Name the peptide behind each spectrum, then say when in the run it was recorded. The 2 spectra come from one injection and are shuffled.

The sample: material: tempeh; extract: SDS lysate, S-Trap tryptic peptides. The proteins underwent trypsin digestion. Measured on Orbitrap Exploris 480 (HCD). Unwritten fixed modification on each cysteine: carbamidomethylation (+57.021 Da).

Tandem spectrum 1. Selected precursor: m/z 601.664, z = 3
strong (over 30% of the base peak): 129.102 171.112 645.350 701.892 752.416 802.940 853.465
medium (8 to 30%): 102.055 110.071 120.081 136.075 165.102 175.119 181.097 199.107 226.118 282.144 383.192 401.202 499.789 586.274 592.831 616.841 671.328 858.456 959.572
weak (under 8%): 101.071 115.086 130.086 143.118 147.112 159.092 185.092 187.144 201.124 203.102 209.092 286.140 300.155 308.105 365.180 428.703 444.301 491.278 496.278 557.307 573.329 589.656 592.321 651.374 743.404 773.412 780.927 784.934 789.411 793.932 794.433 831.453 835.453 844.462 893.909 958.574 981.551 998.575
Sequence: PTTTIGSFPQTVELRR (0.99)
Peak identities: 175.119 y1, 444.301 y3, 998.575 y8, 499.789 y8++, 573.329 y9++, 616.841 y10++, 645.350 y11++, 701.892 y12++, 752.416 y13++, 802.940 y14++, 853.465 y15++, 199.107 b2, 300.155 b3, 401.202 b4, 981.551 y8-NH3, 491.278 y8-NH3++, 743.404 y13-H2O++, 793.932 y14-H2O++, 794.433 y14-NH3++, 844.462 y15-H2O++, 181.097 b2-H2O, 282.144 b3-H2O, 383.192 b4-H2O, 496.278 b5-H2O, 171.112 a2, 185.092 int(TT-H2O), 201.124 int(TV), 203.102 int(TT), 226.118 int(PQ), 101.071 imm(Q), 102.055 imm(E), 120.081 imm(F)
Elution time: 64.4 minutes

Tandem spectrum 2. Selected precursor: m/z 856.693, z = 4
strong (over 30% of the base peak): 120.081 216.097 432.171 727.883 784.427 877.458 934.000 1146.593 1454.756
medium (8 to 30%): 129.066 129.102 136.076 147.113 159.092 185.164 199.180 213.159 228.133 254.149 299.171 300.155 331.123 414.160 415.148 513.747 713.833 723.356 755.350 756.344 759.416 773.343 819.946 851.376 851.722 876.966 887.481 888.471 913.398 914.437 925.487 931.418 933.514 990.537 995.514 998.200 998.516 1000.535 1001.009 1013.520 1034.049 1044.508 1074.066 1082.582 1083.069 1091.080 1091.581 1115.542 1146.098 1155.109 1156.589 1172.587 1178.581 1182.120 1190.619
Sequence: TNDTPMIGTLAGANSLLN[Deamidated]ALPEEVIQHTFNLK (0.95)
Peak identities: 147.113 y1, 759.416 y6, 887.481 y7, 1454.756 y12, 727.883 y12++, 784.427 y13++, 819.946 y14++, 877.458 y15++, 934.000 y16++, 990.537 y17++, 1034.049 y18++, 1091.080 y19++, 1155.109 y21++, 1190.619 y22++, 998.200 y28+++, 216.097 b2, 331.123 b3, 432.171 b4, 773.343 b7, 931.418 b9, 1044.508 b10, 1115.542 b11, 129.102 y1-H2O, 1082.582 y9-NH3, 925.487 y16-NH3++, 1146.098 y21-H2O++, 1146.593 y21-NH3++, 1182.120 y22-NH3++, 414.160 b4-H2O, 415.148 b4-NH3, 755.350 b7-H2O, 913.398 b9-H2O, 129.066 int(AG), 185.164 int(VI-CO), 213.159 int(VI), 228.133 int(NL), 300.155 int(LN[Deamidated]A), 120.081 imm(F), 1091.581 y19++ M+1
Elution time: 117.1 minutes